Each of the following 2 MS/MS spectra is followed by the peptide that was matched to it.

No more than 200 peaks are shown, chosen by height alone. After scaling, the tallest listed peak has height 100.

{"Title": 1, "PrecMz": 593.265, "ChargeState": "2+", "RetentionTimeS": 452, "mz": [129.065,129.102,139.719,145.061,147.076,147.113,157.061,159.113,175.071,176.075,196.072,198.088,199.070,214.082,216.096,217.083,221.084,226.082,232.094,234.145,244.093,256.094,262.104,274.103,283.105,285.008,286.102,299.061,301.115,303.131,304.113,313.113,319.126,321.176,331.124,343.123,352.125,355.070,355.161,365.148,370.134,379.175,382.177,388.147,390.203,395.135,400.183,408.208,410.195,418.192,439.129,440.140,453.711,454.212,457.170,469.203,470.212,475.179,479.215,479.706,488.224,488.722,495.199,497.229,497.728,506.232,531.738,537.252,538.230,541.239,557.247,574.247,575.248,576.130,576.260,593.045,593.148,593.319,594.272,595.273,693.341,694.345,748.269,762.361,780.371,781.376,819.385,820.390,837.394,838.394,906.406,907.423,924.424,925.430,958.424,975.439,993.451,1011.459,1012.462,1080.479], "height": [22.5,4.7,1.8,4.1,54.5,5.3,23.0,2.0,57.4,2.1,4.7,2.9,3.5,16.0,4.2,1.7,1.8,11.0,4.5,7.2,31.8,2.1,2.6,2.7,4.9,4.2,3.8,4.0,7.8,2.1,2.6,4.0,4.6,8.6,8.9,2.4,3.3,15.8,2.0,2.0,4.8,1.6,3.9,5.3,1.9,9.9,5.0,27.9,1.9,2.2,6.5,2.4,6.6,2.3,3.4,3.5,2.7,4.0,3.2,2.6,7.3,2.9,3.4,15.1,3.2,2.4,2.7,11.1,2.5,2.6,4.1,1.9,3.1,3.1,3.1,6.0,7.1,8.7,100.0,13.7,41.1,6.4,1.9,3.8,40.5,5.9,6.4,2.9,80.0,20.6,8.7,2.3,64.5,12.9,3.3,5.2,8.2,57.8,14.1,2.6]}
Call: SSSSGSVGESSSK (0.99)
Explained intensity: 68% | Protein match: Keratin, type I cytoskeletal 10 (KRT10, P13645) | Protein positions: 568-580
What each peak is: {"837.394": "y9", "924.424": "y10", "1011.459": "y11", "175.071": "b2", "147.076": "a2", "693.341": "y7", "780.371": "y8", "244.093": "b3-H2O", "408.208": "y4", "157.061": "b2-H2O", "838.394": "y9+i", "214.082": "int(SSG-H2O)", "497.229": "y11-H2O^2", "1012.462": "y11+i", "925.430": "y10+i", "537.252": "y5", "331.124": "b4-H2O", "321.176": "y3", "993.451": "y11-H2O", "234.145": "y2", "453.711": "y10-H2O^2", "819.385": "y9-H2O", "694.345": "y7+i", "781.376": "y8+i", "147.113": "y1", "388.147": "b5-H2O", "129.102": "y1-H2O", "319.126": "int(SSSG)", "232.094": "int(SSG)", "145.061": "int(SG)", "475.179": "b6-H2O", "382.177": "y8-NH3^2", "286.102": "int(ESS-H2O)", "762.361": "y8-H2O", "199.070": "int(ES-H2O)", "497.728": "y11-H2O^2+i", "576.260": "y6-H2O", "820.390": "y9-H2O+i", "274.103": "int(GES)", "1080.479": "y12-H2O", "541.239": "y12-NH3^2", "304.113": "int(ESS)", "262.104": "b3", "506.232": "y11^2", "454.212": "y10-H2O^2+i", "256.094": "int(GES-H2O)", "176.075": "b2+i", "574.247": "b7-H2O", "410.195": "y9-H2O^2", "217.083": "int(ES)"}

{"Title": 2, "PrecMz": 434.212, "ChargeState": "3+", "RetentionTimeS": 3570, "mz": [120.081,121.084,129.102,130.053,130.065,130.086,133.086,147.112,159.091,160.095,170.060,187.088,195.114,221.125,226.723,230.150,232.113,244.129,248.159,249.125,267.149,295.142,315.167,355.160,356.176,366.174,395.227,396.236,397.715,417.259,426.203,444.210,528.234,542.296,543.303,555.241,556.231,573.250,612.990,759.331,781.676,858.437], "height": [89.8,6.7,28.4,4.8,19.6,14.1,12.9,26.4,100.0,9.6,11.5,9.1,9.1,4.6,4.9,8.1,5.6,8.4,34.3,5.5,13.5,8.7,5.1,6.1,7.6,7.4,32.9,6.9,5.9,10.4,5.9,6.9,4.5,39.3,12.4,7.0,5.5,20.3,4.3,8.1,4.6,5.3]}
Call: KDAEEWFFTK (0.99)
Explained intensity: 77% | Protein match: Keratin, type I cytoskeletal 14 (KRT14, P02533) | Protein positions: 300-309
What each peak is: {"159.091": "imm W", "120.081": "imm F", "542.296": "y4", "248.159": "y2", "395.227": "y3", "129.102": "y1-H2O", "147.112": "y1", "573.250": "b5", "130.086": "y1-NH3", "267.149": "int(FF-CO)", "543.303": "y4+i", "160.095": "imm W+i", "295.142": "int(FF)", "244.129": "b2", "230.150": "y2-H2O", "759.331": "b6", "356.176": "y5-NH3^2", "555.241": "b5-H2O", "444.210": "b4", "121.084": "imm F+i", "249.125": "int(FT)", "315.167": "b3"}

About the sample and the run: Species sampled: Homo sapiens. Experimental condition: material: breast cancer cells; treatment: IgG control immunoprecipitation. Digestion enzyme: trypsin. Acquired on Q Exactive HF with HCD.